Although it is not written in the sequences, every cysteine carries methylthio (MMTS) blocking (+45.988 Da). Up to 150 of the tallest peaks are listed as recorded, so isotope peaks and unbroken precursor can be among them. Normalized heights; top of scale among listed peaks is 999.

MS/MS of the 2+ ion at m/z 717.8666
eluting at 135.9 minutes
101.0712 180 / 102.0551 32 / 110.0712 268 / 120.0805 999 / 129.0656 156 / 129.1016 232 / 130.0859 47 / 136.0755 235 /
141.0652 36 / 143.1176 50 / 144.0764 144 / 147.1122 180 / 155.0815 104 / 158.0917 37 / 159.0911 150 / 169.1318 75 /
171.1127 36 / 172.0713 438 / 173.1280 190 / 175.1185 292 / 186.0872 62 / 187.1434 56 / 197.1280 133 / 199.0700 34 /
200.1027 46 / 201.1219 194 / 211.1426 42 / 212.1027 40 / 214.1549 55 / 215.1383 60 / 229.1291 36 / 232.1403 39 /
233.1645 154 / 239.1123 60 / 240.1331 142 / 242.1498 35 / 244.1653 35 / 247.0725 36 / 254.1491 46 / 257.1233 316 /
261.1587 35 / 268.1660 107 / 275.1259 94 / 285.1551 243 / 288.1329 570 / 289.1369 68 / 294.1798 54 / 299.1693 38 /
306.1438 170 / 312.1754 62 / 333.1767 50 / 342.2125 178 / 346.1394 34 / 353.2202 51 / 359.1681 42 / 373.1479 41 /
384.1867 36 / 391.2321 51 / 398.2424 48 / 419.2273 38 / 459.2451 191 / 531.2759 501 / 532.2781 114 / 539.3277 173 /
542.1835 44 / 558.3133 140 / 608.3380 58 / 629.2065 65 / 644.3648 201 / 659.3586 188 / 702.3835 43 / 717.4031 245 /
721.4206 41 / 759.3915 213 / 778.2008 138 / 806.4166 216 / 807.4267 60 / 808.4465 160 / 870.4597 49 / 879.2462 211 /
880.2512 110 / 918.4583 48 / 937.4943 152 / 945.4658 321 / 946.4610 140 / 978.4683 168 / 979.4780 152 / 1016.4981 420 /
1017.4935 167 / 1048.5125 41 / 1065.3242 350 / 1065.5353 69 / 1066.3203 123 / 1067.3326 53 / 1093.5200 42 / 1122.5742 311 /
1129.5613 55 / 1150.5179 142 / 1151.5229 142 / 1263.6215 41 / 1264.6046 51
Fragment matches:
ion	m/z
y1	147.11
y3	333.18
y5	531.28
y6	644.36
y7	759.39
y8	945.47
y9	1016.50
b3	306.14
b4	419.23
y1-H2O	129.10
y1-NH3	130.09
b2-H2O	141.07
b3-H2O	288.13
a4	391.23
internal AWD	373.15
imm(E)	102.06
imm(F)	120.08
imm(W)	159.09
b3-H2O isotope	289.14
y5 isotope	532.28
y8 isotope	946.46
y9 isotope	1017.49
Leading candidate: GTFIAWDLPTGEK
Match confidence: near certain, 99%
Could also be: n/a
PTMs: none; Formula: C67H99N15O20; Cleavages seen: 8 of 12; From protein: 4-aminobutyrate aminotransferase (UGA1, P17649); Position in protein: 409-421; Taxon: Saccharomyces cerevisiae

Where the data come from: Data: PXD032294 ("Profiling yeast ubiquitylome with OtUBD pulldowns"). The analysed material came from Saccharomyces cerevisiae. Sample conditions: material: whole cell lysate, affinity pulldown eluate; medium: YPD; time: mid-exponential phase. The digestion used trypsin. The measurements were made on Q Exactive.